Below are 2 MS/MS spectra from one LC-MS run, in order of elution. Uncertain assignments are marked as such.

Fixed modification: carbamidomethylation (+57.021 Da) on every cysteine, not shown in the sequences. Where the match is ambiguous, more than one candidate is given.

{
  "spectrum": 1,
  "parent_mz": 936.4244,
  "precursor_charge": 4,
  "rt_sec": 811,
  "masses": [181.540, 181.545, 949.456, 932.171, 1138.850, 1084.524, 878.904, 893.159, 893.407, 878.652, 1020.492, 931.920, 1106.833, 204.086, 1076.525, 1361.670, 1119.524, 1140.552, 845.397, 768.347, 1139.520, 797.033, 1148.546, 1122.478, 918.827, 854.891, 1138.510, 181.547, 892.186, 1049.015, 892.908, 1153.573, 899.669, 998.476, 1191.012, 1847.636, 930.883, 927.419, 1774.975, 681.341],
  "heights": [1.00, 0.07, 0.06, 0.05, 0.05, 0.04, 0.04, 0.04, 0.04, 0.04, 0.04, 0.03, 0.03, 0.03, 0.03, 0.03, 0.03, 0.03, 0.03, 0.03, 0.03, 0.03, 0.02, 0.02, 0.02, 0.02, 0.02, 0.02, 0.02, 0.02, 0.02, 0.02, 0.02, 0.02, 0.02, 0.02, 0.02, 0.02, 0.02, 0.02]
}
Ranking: no reliable match
Neutral mass: 3741.668 Da

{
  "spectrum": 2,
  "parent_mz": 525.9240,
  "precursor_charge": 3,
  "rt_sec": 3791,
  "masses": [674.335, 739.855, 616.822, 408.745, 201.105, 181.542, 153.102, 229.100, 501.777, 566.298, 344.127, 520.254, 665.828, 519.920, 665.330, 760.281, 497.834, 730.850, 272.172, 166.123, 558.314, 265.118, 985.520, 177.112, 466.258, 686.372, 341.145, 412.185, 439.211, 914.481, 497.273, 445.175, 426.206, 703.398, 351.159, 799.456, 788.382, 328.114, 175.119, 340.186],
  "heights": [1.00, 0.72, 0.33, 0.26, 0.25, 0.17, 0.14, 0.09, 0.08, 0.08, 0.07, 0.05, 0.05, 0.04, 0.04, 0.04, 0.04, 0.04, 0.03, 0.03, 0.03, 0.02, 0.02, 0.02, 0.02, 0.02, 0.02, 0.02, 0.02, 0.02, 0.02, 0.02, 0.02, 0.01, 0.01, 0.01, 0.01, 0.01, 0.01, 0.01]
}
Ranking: unknown
Neutral mass: 1574.750 Da

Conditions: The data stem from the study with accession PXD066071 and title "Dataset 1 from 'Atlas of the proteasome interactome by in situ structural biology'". The sample under study is from Homo sapiens. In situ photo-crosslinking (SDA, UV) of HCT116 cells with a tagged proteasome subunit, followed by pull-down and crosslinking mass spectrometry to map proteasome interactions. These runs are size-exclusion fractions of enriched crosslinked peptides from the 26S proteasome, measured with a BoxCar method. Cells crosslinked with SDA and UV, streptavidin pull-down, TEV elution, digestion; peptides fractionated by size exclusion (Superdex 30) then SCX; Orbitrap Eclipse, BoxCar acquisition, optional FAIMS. Sample conditions: treatment: in situ SDA crosslinking with UV; fraction: SEC fraction 5. The protease used was trypsin. The instrument was Orbitrap Eclipse.